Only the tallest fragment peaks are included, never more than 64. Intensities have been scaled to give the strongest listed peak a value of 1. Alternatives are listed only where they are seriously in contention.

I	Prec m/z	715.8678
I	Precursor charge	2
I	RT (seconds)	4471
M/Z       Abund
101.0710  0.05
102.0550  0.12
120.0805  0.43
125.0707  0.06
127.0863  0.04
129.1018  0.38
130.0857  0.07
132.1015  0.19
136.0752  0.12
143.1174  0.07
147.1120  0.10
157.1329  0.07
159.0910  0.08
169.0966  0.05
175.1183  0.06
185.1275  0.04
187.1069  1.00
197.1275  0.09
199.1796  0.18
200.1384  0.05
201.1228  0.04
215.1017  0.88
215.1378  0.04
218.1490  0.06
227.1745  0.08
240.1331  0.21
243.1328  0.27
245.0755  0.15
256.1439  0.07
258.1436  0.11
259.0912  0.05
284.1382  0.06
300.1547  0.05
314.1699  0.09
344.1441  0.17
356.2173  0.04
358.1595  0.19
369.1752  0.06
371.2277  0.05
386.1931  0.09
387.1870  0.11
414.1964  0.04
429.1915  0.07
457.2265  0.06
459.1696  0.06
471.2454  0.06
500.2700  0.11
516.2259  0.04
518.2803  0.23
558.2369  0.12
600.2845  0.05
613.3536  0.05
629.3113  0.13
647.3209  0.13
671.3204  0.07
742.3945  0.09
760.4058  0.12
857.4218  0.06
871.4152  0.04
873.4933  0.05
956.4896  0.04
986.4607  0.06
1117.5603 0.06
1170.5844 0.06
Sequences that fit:
1) DVVDEILEKEEL 50%
2) DVVDELLEKEEL 50%
Mass alone cannot separate the I and L versions.
Observed mass: 1429.721 Da
Explained peaks, assuming the first:
102.0550	imm(E)
132.1015	y1
187.1069	a2
199.1796	int IL-CO
215.1017	b2
227.1745	int IL
240.1331	int EK-H2O
243.1328	y2-H2O
245.0755	int DE
258.1436	int EK
259.0912	int EE
314.1699	b3
344.1441	int VDE
356.2173	int EIL
358.1595	int DEI
369.1752	int EKE-H2O
371.2277	int LEK
387.1870	int EKE
429.1915	b4
457.2265	int VDEI
471.2454	int DEIL
500.2700	y4-H2O
516.2259	int EKEE
518.2803	y4
558.2369	b5
629.3113	y5-H2O
647.3209	y5
671.3204	b6
742.3945	y6-H2O
760.4058	y6
873.4933	y7
1117.5603	y9
1170.5844	b10

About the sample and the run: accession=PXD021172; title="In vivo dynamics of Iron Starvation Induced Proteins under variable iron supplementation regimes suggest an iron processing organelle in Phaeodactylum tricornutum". The sample was sourced from Phaeodactylum tricornutum. The sample: material: cells. The peptides come from proteins digested with trypsin. The instrument in this experiment was Q Exactive Plus.